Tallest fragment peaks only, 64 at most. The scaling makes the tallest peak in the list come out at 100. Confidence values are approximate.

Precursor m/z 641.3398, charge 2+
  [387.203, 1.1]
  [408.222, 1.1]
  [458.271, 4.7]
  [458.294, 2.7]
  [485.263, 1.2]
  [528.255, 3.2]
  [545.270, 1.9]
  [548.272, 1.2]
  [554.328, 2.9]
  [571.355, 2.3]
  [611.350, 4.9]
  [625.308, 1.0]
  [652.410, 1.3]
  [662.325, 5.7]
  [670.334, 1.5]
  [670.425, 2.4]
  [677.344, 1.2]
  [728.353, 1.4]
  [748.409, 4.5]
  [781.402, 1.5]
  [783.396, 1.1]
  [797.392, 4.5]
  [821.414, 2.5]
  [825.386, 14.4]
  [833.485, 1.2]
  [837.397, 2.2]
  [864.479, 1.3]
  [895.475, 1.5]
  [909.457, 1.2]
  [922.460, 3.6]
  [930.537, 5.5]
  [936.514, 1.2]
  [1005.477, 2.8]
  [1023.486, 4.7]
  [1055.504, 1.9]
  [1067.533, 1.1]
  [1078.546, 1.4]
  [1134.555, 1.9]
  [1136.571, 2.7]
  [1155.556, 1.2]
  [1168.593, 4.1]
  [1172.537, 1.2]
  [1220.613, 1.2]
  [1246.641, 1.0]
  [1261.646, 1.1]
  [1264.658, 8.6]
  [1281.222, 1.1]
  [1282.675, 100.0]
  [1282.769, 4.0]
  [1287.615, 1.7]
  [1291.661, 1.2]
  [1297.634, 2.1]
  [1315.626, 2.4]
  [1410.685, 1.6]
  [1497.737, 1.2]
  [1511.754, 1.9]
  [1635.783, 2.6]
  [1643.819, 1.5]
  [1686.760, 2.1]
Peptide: ILC[Carbamidomethyl]FHGPPGVGK (confidence 0.90)
Precursor error: -3.8 ppm
Cleavages seen: 8 of 11
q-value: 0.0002
Source protein: Lon protease homolog, mitochondrial (Lonp1, Q8CGK3)
Position in protein: 507-518
Residues whose order the peaks leave open: G9-V10, G11-K12
Fragment ions:
| m/z | ion |
|---|---|
| 387.203 | b3 |
| 528.255 | y10++ |
| 554.328 | y6 |
| 611.350 | y7 |
| 728.353 | b6 |
| 748.409 | y8 |
| 895.475 | y9 |
| 922.460 | b8 |
| 1055.504 | y10 |
| 1078.546 | b10 |
| 1168.593 | y11 |

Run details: This one is from Mus musculus. The digest was prepared with trypsin. The data come from timsTOF Pro. Charge deconvolution was applied to those fragments whose charge was readable.